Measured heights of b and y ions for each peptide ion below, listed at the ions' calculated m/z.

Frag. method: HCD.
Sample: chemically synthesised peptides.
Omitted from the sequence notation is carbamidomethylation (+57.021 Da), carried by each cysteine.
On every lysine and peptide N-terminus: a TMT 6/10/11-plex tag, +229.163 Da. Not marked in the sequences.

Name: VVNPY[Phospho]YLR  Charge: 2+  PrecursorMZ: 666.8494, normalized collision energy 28
175.12   1000 = y1
288.20   60 = y2
329.24   670 = b1
428.31   630 = b2
451.27   40 = y3
542.35   890 = b3
791.35   460 = y5
882.43   120 = b5
905.39   350 = y6
1004.46   360 = y7
1158.58   270 = b7

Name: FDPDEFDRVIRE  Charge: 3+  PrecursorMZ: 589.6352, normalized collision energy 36
148.06   20 = y1
304.16   40 = y2
336.71   280 = y5^2
377.24   60 = b1
417.25   50 = y3
467.76   380 = y7^2
492.27   990 = b2
516.31   80 = y4
532.28   640 = y8^2
626.30   50 = b8^2
638.32   1000 = y10^2
672.42   20 = y5
675.83   40 = b9^2
695.83   10 = y11^2
704.35   330 = b4
732.37   50 = b10^2
833.39   90 = b5
1095.48   20 = b7

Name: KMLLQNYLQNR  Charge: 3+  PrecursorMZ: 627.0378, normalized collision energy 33
175.12   410 = y1
289.16   90 = y2
294.22   240 = b1^2
359.74   480 = b2^2
416.28   1000 = b3^2
417.22   120 = y3
472.82   830 = b4^2
530.30   140 = y4
536.85   690 = b5^2
587.43   50 = b1
593.87   960 = b6^2
675.40   540 = b7^2
693.37   220 = y5
718.47   70 = b2
731.95   340 = b8^2
795.98   130 = b9^2
807.41   400 = y6
831.55   60 = b3
853.00   230 = b10^2
935.47   380 = y7
944.64   70 = b4
1048.55   260 = y8
1161.64   100 = y9
1292.68   70 = y10

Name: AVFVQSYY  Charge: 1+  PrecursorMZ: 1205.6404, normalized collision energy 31
301.21   360 = b1
400.28   600 = b2
547.34   1000 = b3
646.41   720 = b4
774.47   600 = b5
861.50   380 = b6
1024.57   130 = b7

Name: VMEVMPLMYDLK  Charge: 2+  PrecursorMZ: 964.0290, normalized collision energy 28
329.24   390 = b1
376.28   270 = y1
460.28   200 = b2
489.36   810 = y2
554.82   30 = y7^2
589.32   520 = b3
604.39   140 = y3
688.39   690 = b4
767.45   150 = y4
819.43   980 = b5
898.49   140 = y5
916.48   30 = b6
1011.57   50 = y6
1029.57   130 = b7
1108.63   1000 = y7
1160.61   120 = b8
1239.67   410 = y8
1323.67   60 = b9
1338.74   220 = y9
1438.70   400 = b10
1467.78   120 = y10
1551.78   70 = b11
1598.82   260 = y11

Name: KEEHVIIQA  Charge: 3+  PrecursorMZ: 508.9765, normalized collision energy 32
218.11   90 = y2
331.20   40 = y3
358.74   10 = b2^2
423.26   60 = b3^2
491.79   800 = b4^2
541.32   1000 = b5^2
597.87   750 = b6^2
654.41   180 = b7^2

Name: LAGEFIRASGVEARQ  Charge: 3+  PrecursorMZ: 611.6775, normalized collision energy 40
147.08   250 = y1
303.18   50 = y2
343.25   310 = b1
374.21   790 = y3
414.29   160 = b2
471.31   170 = b3
487.26   20 = y9^2
503.26   120 = y4
508.81   170 = b7^2
543.80   30 = y10^2
587.84   40 = b9^2
600.36   1000 = b4
616.35   290 = b10^2
617.34   200 = y11^2
659.35   180 = y6
665.89   280 = b11^2
681.86   100 = y12^2
710.37   60 = y13^2
730.41   710 = b12^2
745.89   150 = y14^2
746.38   420 = y7
747.42   640 = b5
765.93   190 = b13^2
817.42   370 = y8
860.51   110 = b6

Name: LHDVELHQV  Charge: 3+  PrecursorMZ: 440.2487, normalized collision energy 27
118.09   60 = y1
240.66   510 = b2^2
246.14   110 = y2
298.17   1000 = b3^2
343.25   210 = b1
347.71   180 = b4^2
383.20   120 = y3
412.23   400 = b5^2
468.77   180 = b6^2
480.31   160 = b2
496.29   110 = y4
537.30   330 = b7^2
595.34   210 = b3
601.33   40 = b8^2
625.33   230 = y5
694.41   30 = b4
724.40   90 = y6
823.45   150 = b5
839.43   50 = y7
936.54   320 = b6

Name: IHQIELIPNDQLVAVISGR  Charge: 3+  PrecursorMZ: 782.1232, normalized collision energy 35
175.12   30 = y1
232.14   10 = y2
304.69   380 = b3^2
319.17   50 = y3
343.25   50 = b1
361.23   220 = b4^2
425.75   1000 = b5^2
432.26   70 = y4
480.31   170 = b2
482.29   310 = b6^2
531.32   80 = y5
538.84   10 = b7^2
602.36   220 = y6
608.37   200 = b3
634.85   70 = y12^2
701.43   260 = y7
721.46   80 = b4
814.51   130 = y8
850.50   280 = b5
942.57   140 = y9
963.58   370 = b6
1057.60   90 = y10
1076.67   280 = b7
1171.64   100 = y11
1268.70   840 = y12
1381.78   30 = y13
1494.86   10 = y14

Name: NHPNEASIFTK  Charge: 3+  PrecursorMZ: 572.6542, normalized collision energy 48
241.14   60 = b2^2
289.67   20 = b3^2
344.21   840 = b1
346.69   340 = b4^2
376.28   300 = y1
411.21   180 = b5^2
446.73   40 = b6^2
477.32   380 = y2
481.27   1000 = b2
624.39   260 = y3
692.37   30 = b4
737.48   30 = y4
821.41   30 = b5
824.51   40 = y5
895.55   10 = y6

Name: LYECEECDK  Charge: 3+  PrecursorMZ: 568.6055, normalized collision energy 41
376.28   760 = y1
491.30   530 = y2
506.32   1000 = b2
635.36   430 = b3
651.33   600 = y3
780.38   350 = y4
795.39   110 = b4
909.42   110 = y5